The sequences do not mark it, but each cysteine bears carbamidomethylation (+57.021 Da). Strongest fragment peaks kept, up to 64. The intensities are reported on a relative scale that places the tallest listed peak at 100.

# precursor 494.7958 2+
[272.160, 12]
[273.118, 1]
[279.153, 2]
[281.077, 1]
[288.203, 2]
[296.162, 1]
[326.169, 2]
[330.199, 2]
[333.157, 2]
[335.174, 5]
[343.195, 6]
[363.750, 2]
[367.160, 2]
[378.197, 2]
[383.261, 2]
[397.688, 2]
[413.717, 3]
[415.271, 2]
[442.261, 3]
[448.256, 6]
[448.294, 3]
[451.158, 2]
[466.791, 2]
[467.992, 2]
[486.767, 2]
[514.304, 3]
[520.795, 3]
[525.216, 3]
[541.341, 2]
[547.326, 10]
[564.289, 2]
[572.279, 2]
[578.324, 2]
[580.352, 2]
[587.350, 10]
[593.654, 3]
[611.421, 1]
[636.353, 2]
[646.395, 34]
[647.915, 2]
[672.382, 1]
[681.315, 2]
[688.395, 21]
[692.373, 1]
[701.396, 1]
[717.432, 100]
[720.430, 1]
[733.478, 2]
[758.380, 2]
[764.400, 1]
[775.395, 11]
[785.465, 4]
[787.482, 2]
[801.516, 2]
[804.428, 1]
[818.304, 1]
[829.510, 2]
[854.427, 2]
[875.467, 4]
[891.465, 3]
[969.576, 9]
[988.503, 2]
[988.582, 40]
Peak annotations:
- 335.174: y3
- 448.256: y4
- 547.326: y5
- 646.395: y6
- 717.432: y7
- 272.160: b2
- 343.195: b3
- 442.261: b4
- 541.341: b5
- 785.465: b7
- 326.169: b3-NH3
- 988.582: precursor
Peptide: GK(hib)AVVLMGK
P(correct): 90%
PTMs: hydroxyisobutyrylation on K2
Elemental formula: C44H81N11O12S
Backbone bonds with an ion: 6 of 8
Source protein: Large ribosomal subunit protein uL10 (Rplp0, P14869)
Protein positions: 49-57
Observed mass: 987.577 Da

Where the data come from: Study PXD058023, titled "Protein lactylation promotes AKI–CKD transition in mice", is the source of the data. Biological source: Mus musculus. Sample details: material: kidney. The proteins had been digested by trypsin. Spectra from timsTOF Pro. Charge deconvolution was applied to those fragments whose charge was readable.